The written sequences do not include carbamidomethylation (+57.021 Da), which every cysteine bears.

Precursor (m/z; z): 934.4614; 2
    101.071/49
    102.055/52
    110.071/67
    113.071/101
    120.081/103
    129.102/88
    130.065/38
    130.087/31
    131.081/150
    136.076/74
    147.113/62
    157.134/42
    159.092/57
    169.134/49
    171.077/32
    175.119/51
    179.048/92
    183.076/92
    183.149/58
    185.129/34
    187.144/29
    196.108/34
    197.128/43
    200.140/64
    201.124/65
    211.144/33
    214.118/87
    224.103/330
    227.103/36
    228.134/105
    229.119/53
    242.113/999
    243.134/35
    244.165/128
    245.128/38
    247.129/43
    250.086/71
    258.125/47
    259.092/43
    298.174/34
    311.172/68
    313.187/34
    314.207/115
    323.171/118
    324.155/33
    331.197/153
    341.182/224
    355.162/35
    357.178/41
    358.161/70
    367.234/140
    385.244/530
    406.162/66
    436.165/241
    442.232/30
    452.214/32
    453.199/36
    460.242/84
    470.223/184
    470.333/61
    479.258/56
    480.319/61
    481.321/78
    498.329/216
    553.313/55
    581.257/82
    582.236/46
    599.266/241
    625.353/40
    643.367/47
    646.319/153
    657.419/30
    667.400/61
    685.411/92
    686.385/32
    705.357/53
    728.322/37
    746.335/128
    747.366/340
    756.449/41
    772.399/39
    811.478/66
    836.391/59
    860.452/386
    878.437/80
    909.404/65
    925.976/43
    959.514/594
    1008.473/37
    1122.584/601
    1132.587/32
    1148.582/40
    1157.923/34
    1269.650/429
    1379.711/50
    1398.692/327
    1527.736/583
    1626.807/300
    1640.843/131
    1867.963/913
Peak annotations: [(147.11, "y1+ +K"), (244.17, "y2+ +P"), (331.20, "y3+ +S"), (460.24, "y4+ +E"), (646.32, "y5+ +W"), (747.37, "y6+ +T"), (860.45, "y7+ +I"), (959.51, "y8+ +V"), (1122.58, "y9+ +Y"), (1269.65, "y10+ +F"), (1398.69, "y11+ +E"), (1527.74, "y12+ +E"), (1626.81, "y13+ +V"), (242.11, "b2+ +[+42.0106]-AQ"), (341.18, "b3+ +V"), (470.22, "b4+ +E"), (599.27, "b5+ +E"), (746.34, "b6+ +F"), (909.40, "b7+ +Y"), (1008.47, "b8+ +V"), (129.10, "y1-H2O+"), (130.09, "y1-NH3+"), (442.23, "y4-H2O+"), (224.10, "b2-H2O+"), (323.17, "b3-H2O+"), (324.16, "b3-NH3+"), (452.21, "b4-H2O+"), (453.20, "b4-NH3+"), (581.26, "b5-H2O+"), (582.24, "b5-NH3+"), (728.32, "b6-H2O+"), (214.12, "a2+"), (313.19, "a3+"), (200.14, "QV-CO internal"), (201.12, "VE-CO internal"), (228.13, "QV internal"), (229.12, "VE internal"), (259.09, "EE internal"), (314.21, "VIT internal"), (357.18, "QVE internal"), (358.16, "VEE internal"), (406.16, "EEF internal"), (101.07, "imm Q"), (102.06, "imm E"), (120.08, "imm F"), (136.08, "imm Y"), (159.09, "imm W")]
Interpretation: [+42.0106]-AQVEEFYVITWESPK
P(correct): 30%
Alternative assignments: none
Neutral mass: 1866.908 Da

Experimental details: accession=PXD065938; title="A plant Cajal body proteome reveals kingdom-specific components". Sample organism: Nicotiana benthamiana. Cleaved with trypsin. These are deconvoluted peaks, so an ion of higher charge, the precursor included, can appear at its 1+ m/z.